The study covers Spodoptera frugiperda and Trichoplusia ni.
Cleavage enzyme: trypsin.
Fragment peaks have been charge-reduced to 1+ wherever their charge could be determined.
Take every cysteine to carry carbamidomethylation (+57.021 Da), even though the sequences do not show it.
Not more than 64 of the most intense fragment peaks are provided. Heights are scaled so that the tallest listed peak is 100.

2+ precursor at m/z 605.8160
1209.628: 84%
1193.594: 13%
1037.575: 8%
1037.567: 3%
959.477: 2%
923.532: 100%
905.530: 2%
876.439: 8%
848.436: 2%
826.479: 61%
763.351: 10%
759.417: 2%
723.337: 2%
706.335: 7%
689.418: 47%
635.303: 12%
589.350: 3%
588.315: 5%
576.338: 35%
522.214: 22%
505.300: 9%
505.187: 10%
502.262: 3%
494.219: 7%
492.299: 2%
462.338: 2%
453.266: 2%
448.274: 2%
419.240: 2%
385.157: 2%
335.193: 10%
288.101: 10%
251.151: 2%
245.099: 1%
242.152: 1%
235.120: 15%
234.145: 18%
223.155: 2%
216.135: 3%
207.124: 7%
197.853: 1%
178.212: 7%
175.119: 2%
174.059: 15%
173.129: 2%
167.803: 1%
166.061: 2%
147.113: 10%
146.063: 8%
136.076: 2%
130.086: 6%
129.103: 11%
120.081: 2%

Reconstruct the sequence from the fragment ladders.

Precursor neutral mass is 1209.617 Da (m/z 605.8160, charge state 2+).

Stepping through the y ions from the C-terminus, beginning from water plus a proton (19.018):
y1 147.113: +128.095 = K
y2 234.145: +87.032 = S
y3 335.193: +101.048 = T
y4 448.274: +113.081 = L/I
y5 505.300: +57.026 = G
y6 576.338: +71.038 = A
y7 689.418: +113.080 = L/I
y8 826.479: +137.061 = H
y9 923.532: +97.053 = P
y10 1037.575: +114.043 = N
Gap between the last y ion and the whole peptide (MH+): 173.05 = M with the terminal +42.01

b-ion series, N-terminus onward, starting at 1.007 (a proton):
b1 174.059: +173.052 = M with the terminal +42.01
b2 288.101: +114.042 = N
b3 385.157: +97.056 = P
b4 522.214: +137.057 = H
b5 635.303: +113.089 = L/I
b6 706.335: +71.032 = A
b7 763.351: +57.016 = G
b8 876.439: +113.088 = L/I
MH+ minus water minus the last b ion: 316.18 = an unassigned stretch

The peptide [+42.0106]-MNPHIAGLTSK is the match, with a theoretical mass of 1209.618 Da. The mass differences alone cannot distinguish L from I.

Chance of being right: 0.99
Peak identities: 129.103 -> y1-18, 130.086 -> y1-17, 146.063 -> a1, 147.113 -> y1, 174.059 -> b1, 207.124 -> internal-PH-28, 216.135 -> y2-18, 223.155 -> internal-HI-28, 234.145 -> y2, 235.120 -> internal-PH, 242.152 -> internal-IAG, 251.151 -> internal-HI, 288.101 -> b2, 335.193 -> y3, 385.157 -> b3, 419.240 -> internal-PHIA, 448.274 -> y4, 453.266 -> y9-18^2, 494.219 -> a4, 505.187 -> b4-17, 505.300 -> y5, 522.214 -> b4, 576.338 -> y6, 589.350 -> internal-PHIAGL, 635.303 -> b5, 689.418 -> y7, 706.335 -> b6, 763.351 -> b7, 826.479 -> y8, 876.439 -> b8, 905.530 -> y9-18, 923.532 -> y9, 959.477 -> b9-18, 1037.575 -> y10